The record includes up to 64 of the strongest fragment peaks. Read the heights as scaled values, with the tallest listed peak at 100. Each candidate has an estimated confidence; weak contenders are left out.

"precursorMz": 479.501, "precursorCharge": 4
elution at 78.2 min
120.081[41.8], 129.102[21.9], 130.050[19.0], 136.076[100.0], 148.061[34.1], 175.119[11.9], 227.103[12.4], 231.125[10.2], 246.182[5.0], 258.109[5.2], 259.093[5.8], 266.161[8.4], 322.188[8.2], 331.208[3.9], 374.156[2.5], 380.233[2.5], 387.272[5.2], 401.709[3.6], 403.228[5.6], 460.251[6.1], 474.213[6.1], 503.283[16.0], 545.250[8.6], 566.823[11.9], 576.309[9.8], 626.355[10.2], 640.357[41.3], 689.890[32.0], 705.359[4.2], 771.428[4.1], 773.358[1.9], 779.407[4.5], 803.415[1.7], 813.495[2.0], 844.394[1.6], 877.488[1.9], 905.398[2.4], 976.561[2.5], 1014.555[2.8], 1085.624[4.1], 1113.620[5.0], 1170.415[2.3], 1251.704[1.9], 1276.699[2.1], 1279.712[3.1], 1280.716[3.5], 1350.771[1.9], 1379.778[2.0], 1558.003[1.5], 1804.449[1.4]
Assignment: KHHYLRPSLFVYPEE
Match probability: 0.99
Next best: none close
Modified residues: none
Elemental formula: C91H131N23O23
Calculated mass: 1913.9788 Da
Intensity explained: 63%
Backbone bonds with an ion: 6 of 14
Protein match: X-ray repair cross-complementing protein 6 (XRCC6, P12956)
Observed mass: 1913.975 Da
Peak assignments:
Imm-F 120.081
y1-H2O 130.050
Imm-Y 136.076
y1 148.061
internal-PE 227.103
y2-H2O 259.093
b2 266.161
y3 374.156
b9++ 566.823
b10++ 640.357
b11++ 689.890
b12++ 771.428
b10 1279.712
b10 M+1 1280.716

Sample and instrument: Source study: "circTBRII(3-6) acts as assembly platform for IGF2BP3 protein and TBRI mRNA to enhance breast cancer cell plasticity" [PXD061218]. Sampled organism(s): Homo sapiens. Sample conditions: strain: MDA-MB-231; material: cell lysate; extract: RNA pull-down with biotinylated antisense probe, on-bead tryptic digest. Proteins were proteolysed with trypsin. The instrument was Orbitrap Exploris 480, and the fragmentation method was HCD.